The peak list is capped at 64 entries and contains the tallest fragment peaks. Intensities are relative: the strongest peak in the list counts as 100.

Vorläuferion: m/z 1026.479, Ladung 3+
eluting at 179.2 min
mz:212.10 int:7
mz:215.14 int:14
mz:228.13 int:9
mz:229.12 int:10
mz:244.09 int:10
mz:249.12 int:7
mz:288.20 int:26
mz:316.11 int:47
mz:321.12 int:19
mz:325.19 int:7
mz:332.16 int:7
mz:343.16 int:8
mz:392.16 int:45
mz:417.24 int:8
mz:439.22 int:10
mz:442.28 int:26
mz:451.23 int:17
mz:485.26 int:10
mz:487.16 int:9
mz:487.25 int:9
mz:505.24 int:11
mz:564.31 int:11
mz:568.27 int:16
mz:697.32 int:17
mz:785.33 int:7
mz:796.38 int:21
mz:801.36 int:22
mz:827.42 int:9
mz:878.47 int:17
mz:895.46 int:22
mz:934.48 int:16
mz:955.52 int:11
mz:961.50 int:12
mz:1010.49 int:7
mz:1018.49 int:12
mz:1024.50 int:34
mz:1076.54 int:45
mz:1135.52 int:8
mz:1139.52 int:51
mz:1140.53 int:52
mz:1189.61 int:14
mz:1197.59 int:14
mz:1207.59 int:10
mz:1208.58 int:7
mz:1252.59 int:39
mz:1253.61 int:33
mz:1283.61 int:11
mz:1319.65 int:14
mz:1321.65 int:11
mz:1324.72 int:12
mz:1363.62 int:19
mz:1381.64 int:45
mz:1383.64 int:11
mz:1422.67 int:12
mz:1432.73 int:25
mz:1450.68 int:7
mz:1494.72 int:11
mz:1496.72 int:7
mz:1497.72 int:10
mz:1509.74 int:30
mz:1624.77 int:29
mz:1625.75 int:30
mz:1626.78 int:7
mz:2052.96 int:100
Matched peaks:
288.20 y2
332.16 int(MLS)
417.24 y3
564.31 y4
878.47 y7
961.50 y8-CH4SO
1076.54 y9-CH4SO
1140.53 y9
1189.61 y10-CH4SO
1253.61 y10
1496.72 y12
1497.72 y12 isotope
1625.75 y13-H2O
2052.96 b18
Peptide candidates: {"LKDAQNTC(+57.02)AMLSTFNEIDM(+15.99)SNLFELR": "highly likely"}
Formula: C130H209N35O45S3; Calculated monoisotopic mass: 3076.4304 Da; Matched intensity: 31%; Bonds covered: 8 of 25; Species: Schistosoma mansoni; Neutral mass: 3076.415 Da

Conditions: The sample derives from Schistosoma mansoni. Sample conditions: material: male head; time: adult, 45 days after mouse infection; sex: male. The digest was prepared with trypsin.